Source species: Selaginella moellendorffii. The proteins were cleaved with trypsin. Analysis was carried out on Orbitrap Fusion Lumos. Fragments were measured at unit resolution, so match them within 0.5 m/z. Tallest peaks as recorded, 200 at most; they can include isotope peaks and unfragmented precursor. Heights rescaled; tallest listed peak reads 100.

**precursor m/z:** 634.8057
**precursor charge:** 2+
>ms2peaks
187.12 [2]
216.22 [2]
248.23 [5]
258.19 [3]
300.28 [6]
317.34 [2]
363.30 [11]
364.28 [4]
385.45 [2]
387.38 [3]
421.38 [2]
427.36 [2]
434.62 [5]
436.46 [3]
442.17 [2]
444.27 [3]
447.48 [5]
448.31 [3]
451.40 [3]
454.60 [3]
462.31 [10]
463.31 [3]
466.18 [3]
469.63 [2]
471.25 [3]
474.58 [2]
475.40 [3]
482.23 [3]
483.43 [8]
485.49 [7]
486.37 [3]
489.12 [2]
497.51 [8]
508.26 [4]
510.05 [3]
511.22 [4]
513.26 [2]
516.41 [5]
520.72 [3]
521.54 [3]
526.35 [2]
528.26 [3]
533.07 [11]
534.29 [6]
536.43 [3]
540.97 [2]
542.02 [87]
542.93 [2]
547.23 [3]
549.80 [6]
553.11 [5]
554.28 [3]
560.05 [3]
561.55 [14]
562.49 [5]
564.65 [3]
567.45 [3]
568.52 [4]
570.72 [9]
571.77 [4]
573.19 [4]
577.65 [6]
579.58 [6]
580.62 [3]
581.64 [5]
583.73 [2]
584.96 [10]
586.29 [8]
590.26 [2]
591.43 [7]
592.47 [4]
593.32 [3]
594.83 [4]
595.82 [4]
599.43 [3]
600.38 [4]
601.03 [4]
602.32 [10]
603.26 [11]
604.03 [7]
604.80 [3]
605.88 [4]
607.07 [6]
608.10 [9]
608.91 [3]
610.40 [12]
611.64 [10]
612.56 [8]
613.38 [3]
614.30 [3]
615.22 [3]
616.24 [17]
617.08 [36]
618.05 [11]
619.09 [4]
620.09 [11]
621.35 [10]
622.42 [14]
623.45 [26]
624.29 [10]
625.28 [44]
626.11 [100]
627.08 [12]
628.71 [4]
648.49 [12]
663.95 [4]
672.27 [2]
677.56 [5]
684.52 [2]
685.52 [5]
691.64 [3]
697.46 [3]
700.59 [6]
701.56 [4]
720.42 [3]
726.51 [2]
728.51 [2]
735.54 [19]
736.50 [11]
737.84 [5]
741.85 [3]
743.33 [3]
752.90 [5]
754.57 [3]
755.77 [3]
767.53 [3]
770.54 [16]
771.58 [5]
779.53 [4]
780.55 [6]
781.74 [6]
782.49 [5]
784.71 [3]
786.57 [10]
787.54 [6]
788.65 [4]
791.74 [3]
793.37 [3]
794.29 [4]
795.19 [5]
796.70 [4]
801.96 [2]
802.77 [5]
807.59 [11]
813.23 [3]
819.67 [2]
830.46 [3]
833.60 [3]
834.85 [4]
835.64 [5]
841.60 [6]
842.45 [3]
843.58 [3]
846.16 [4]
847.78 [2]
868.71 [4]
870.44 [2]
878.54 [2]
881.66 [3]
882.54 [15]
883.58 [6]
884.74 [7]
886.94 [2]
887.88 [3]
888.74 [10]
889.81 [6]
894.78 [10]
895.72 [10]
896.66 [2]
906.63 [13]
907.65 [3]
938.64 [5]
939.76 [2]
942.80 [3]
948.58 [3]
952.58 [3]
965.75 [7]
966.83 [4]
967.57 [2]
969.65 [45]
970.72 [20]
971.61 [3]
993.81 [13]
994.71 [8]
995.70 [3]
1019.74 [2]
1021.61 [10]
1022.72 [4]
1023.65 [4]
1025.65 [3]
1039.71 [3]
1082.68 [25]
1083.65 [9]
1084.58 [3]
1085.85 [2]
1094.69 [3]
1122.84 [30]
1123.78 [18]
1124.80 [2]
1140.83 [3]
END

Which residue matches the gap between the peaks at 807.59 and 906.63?
Measured gap 99.04 versus residue mass 99.07: a match to valine (V).

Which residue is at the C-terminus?
K, that is, lysine.

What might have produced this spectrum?
- SVISM[+15.9949]SGEVDTK, firm

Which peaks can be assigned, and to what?
m/z 248.23: y2 +TK
m/z 363.30: y3 +D
m/z 462.31: y4 +V
m/z 591.43: y5 +E
m/z 648.49: y6 +G
m/z 735.54: y7 +S
m/z 882.54: y8 +M[+15.9949]
m/z 969.65: y9 +S
m/z 1082.68: y10 +I
m/z 542.02: y10^2
m/z 387.38: b4
m/z 621.35: b6 +M[+15.9949]S
m/z 807.59: b8 +GE
m/z 906.63: b9 +V
m/z 1021.61: b10 +D
m/z 1122.84: b11 +T
m/z 533.07: y10-18^2
m/z 516.41: b5-18
m/z 626.11: precursor-18^2
m/z 463.31: y4 iso1
m/z 736.50: y7 iso1
m/z 883.58: y8 iso1
m/z 907.65: b9 iso1
m/z 970.72: y9 iso1
m/z 1022.72: b10 iso1
m/z 1083.65: y10 iso1
m/z 1123.78: b11 iso1

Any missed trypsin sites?
No missed sites.